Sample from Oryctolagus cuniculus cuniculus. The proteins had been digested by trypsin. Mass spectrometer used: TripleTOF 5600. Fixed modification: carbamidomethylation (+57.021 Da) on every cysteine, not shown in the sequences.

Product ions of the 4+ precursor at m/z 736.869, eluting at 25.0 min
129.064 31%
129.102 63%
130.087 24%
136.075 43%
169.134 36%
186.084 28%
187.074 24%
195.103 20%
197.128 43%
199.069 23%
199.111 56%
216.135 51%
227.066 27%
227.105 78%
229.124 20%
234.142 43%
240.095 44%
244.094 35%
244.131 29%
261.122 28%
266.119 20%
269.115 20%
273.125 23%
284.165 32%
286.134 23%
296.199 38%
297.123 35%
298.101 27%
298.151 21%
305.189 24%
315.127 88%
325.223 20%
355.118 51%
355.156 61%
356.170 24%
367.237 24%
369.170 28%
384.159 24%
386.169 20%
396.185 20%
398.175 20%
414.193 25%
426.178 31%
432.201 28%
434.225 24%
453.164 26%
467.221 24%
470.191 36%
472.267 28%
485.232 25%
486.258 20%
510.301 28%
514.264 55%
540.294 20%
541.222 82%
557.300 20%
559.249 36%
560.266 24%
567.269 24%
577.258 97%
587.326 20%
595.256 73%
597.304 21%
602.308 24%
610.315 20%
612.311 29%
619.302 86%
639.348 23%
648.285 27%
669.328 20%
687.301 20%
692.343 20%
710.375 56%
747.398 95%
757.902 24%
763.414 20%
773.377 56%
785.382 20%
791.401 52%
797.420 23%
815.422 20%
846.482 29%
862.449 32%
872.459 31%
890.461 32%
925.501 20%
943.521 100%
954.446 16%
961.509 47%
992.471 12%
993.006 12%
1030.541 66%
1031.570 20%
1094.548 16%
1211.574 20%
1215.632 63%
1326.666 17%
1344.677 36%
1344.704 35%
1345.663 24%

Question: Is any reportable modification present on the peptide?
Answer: No, there is none to report.

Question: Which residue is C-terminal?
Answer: Residue: lysine (K).

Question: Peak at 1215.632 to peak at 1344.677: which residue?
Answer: They sit 129.045 apart, and that matches glutamate (E) (residue mass 129.043).

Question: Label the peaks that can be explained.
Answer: y2 = 234.142, y4 = 434.225, y6 = 619.302, y7 = 747.398, y8 = 846.482, y9 = 943.521, y9(2+) = 472.267, y10 = 1030.541, y12 = 1215.632, y13 = 1344.677, y15(2+) = 757.902, y16(2+) = 815.422, y19(2+) = 992.471, b4 = 432.201, b7 = 791.401, b8 = 890.461, b9 = 961.509, y1-H2O = 129.102, y1-NH3 = 130.087, y2-H2O = 216.135, y9-H2O = 925.501, y13-H2O = 1326.666, b2-H2O = 199.069, b4-H2O = 414.193, b5-H2O = 577.258, b7-H2O = 773.377, b8-H2O = 872.459, int(PVV) = 296.199, int(PVK) = 325.223, int(PVVA) = 367.237, int(GQEA) = 386.169, int(PEQD) = 470.191, int(PVKGQ) = 510.301, int(PEQDA) = 541.222, int(PVKGQE) = 639.348, imm(Y) = 136.075

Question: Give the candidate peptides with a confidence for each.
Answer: ESSKYPVVAPEQDAVEGQSPVKGQEASK (high)

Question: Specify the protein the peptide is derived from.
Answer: Semen coagulum protein (SVP200, A0A7M1IL81), residues 332 to 359; it is shared, with other genes numbering 1.

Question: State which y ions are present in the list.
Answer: y2, y4, y6, y7, y8, y9, y10, y12, y13, y15, y16 and y19.